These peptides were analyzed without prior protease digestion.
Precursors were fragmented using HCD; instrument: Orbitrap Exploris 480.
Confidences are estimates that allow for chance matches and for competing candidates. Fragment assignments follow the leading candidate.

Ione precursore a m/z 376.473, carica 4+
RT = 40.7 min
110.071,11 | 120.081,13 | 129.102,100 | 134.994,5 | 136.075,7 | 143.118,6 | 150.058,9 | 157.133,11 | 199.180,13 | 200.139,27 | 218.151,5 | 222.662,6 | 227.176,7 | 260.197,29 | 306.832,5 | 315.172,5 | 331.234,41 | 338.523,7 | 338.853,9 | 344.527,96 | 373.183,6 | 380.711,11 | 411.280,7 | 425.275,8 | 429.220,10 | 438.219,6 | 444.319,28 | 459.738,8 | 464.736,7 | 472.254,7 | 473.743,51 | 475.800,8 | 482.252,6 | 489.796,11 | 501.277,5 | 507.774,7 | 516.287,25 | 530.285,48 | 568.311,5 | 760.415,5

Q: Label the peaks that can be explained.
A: y2+ +KL 260.197; y3+ +A 331.234; y4+ +I 444.319; y4++ 222.662; b3+ +TRD 373.183; b4+ +K 501.277; b6+ +MK 760.415; b6++ 380.711; b7++ +D 438.219; b8++ +A 473.743; b9++ +I 530.285; b7-H2O++ 429.220; b8-H2O++ 464.736

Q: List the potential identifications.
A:
1) TRDKMKDAIIAKL (confident, 99%)

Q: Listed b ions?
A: b3, b4, b6, b7, b8 and b9.

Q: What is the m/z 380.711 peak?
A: That's b6++ at m/z 380.711, in other words the first 6 residues (TRDKMK), charge 2+.

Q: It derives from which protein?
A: Programmed cell death 6-interacting protein (PDCD6IP, Q8WUM4, Homo sapiens), residues 204 to 216.